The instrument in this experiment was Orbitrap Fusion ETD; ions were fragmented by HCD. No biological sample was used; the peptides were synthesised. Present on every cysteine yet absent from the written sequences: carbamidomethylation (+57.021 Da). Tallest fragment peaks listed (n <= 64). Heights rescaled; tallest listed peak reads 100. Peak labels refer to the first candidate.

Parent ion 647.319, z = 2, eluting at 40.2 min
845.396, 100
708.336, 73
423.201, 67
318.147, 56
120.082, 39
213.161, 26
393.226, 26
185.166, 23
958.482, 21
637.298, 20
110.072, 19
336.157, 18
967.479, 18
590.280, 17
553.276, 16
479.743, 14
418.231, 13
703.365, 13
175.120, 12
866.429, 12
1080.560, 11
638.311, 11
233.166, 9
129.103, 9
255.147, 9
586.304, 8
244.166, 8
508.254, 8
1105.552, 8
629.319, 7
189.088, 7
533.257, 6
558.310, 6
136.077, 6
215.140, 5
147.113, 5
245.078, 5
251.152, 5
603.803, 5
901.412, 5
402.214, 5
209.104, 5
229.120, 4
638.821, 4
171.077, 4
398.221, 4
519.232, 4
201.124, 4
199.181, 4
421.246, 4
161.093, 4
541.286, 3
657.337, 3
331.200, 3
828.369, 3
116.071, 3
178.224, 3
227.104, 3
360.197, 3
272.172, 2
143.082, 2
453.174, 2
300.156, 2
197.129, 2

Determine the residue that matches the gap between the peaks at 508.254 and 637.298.
Gap of 129.044 observed, consistent with residue mass 129.043 for glutamate (E).

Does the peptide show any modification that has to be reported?
No modification to report.

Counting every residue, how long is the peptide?
It has 11 residues.

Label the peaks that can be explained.
110.072: imm(H)
120.082: imm(F)
161.093: a2
171.077: b2-H2O
175.120: y1
189.088: b2
209.104: internal-HA
245.078: internal-ED
251.152: internal-IH
318.147: b3-H2O
336.157: b3
393.226: y3
398.221: internal-FIH
423.201: y7²⁺
453.174: internal-HAED
479.743: y8²⁺
508.254: y4
553.276: y9²⁺
558.310: a5
586.304: b5
603.803: y10²⁺
637.298: y5
638.311: p-H2O²⁺
638.821: p-H2O²⁺+i
657.337: b6
708.336: y6
828.369: y7-NH3
845.396: y7
901.412: b8
958.482: y8
1105.552: y9

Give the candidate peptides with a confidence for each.
STFIHAEDFAR - 99%